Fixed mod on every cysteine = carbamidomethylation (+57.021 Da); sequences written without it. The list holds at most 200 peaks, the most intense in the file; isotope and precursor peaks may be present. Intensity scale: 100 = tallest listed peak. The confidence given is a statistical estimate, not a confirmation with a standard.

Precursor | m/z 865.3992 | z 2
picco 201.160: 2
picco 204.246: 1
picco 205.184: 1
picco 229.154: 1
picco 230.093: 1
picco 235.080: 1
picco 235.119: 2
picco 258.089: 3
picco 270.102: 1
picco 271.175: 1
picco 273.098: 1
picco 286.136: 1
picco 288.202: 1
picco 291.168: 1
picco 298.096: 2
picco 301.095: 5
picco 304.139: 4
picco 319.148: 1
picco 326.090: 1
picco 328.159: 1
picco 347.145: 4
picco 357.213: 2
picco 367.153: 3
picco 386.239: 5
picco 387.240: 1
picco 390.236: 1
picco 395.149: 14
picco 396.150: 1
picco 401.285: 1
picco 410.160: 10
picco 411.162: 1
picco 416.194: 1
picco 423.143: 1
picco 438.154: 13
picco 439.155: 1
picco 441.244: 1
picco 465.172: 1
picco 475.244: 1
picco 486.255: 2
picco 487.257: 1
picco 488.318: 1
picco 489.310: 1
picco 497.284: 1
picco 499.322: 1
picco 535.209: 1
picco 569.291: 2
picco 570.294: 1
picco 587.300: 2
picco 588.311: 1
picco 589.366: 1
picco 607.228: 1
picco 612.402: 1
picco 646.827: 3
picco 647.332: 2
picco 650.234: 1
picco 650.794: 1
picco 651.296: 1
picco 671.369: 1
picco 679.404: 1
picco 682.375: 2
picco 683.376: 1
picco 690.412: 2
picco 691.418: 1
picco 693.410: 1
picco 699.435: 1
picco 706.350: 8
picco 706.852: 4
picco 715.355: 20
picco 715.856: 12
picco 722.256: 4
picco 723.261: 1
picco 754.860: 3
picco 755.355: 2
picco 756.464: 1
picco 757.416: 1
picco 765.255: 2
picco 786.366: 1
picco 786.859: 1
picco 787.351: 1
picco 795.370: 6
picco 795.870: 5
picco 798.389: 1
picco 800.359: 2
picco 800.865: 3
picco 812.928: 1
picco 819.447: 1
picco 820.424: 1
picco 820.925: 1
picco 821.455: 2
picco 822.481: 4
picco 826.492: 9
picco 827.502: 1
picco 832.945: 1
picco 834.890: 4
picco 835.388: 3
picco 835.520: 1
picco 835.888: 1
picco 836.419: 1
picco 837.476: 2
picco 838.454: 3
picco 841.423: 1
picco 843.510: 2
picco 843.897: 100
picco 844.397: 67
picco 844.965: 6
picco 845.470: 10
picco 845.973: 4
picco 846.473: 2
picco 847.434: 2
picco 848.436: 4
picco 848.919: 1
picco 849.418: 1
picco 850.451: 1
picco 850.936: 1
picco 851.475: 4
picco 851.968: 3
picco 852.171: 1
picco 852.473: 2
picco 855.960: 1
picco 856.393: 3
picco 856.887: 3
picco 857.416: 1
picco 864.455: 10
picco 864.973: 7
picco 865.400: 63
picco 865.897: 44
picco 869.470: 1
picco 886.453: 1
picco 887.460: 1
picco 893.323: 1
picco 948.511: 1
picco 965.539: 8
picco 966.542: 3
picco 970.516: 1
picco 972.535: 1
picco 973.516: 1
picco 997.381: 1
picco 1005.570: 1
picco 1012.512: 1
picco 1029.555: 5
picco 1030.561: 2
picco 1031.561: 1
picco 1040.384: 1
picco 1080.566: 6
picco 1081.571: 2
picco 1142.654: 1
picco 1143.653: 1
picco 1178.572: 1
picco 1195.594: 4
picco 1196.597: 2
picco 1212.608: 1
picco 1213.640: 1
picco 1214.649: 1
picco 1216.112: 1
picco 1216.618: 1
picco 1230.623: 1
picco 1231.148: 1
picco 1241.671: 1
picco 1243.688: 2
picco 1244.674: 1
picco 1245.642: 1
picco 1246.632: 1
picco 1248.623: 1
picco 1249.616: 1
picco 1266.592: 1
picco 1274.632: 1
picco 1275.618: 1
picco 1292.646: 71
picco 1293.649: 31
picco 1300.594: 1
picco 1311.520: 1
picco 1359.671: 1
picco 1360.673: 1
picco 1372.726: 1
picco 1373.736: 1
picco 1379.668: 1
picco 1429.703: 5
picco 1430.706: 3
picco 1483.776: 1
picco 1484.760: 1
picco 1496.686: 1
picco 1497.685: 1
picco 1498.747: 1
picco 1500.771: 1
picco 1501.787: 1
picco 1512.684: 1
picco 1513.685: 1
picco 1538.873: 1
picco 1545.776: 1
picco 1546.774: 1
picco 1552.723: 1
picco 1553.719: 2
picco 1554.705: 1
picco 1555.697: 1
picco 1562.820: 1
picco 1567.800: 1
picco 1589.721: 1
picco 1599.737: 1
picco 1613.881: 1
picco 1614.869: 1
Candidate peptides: {"(carb)-PCHPDDQFTTSILR": "confident, 99%"}
Modified residues: carbamylation on the N-terminus | Calculated mass: 1728.7890 Da | Intensity explained: 50% | Backbone bonds with an ion: 12 of 13 | Protein's organism: Homo sapiens | Neutral mass: 1728.784 Da | Order not shown by the fragments: L13-R14
Fragment annotation: 288.20 y2; 401.29 y3; 488.32 y4; 589.37 y5; 690.41 y6; 837.48 y7; 965.54 y8; 1080.57 y9; 1195.59 y10; 1292.65 y11; 646.83 y11++; 1429.70 y12; 715.36 y12++; 1589.72 y13; 795.37 y13++; 301.10 b2; 438.15 b3; 535.21 b4; 650.23 b5; 765.26 b6; 893.32 b7; 1040.38 b8; 271.18 y2-NH3; 948.51 y8-NH3; 1178.57 y10-NH3; 1274.63 y11-H2O; 1275.62 y11-NH3; 706.35 y12-H2O++; 786.37 y13-H2O++; 786.86 y13-NH3++; 273.10 a2; 410.16 a3; 856.39 precursor-H2O++; 865.40 precursor++; 235.12 int(HP); 270.10 int(CH-CO); 298.10 int(CH); 395.15 int(CHP); 465.17 int(HPDD); 396.15 int(CHP) iso1; 411.16 a3 iso1; 439.16 b3 iso1; 647.33 y11++ iso1; 691.42 y6 iso1; 706.85 y12-H2O++ iso1; 715.86 y12++ iso1; 795.87 y13++ iso1; 856.89 precursor-H2O++ iso1; 865.90 precursor++ iso1; 966.54 y8 iso1; 1081.57 y9 iso1; 1196.60 y10 iso1; 1293.65 y11 iso1; 1430.71 y12 iso1

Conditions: Species of origin: Homo sapiens. The digestion used trypsin. Fragmentation was carried out by HCD.